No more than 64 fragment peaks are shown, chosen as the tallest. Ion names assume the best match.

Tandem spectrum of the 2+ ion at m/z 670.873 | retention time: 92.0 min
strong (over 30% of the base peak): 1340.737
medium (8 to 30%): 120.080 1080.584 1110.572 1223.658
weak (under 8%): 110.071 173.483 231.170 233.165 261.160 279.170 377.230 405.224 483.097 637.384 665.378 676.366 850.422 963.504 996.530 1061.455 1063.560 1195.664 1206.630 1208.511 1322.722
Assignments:
y2 +LV: 231.170
y6: 676.366
y10: 1080.584
b2 +FL: 261.160
b6: 665.378
b9 +PSF: 996.530
b10 +N: 1110.572
b11 +L: 1223.658
y10-NH3: 1063.560
b11-NH3: 1206.630
a2: 233.165
a6: 637.384
a11: 1195.664
parent: 1340.737
int(GPLH): 405.224
immonium H: 110.071
immonium F: 120.080
Best hit: FLGPLHPSFNLV
P(correct): 90%
Close rivals: -
Modified residues: none
Elemental formula: C66H97N15O15
Calculated mass: 1339.7289 Da
Intensity explained: 88%
Bond coverage: 5 of 11
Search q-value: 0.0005
Protein match: Patatin-like phospholipase domain-containing protein 2 (PNPLA2, Q96AD5)
Location: 80-91
Precursor neutral mass: 1339.731 Da
Order not fixed by the main ion series: F1-L2, G3-H6, P7-F9

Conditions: The sample was prepared from Homo sapiens. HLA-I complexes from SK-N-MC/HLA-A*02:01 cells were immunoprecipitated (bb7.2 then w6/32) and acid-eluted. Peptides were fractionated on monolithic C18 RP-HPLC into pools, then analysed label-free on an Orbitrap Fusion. The peptides went into the measurement without being digested by a protease. Spectra from Orbitrap Fusion.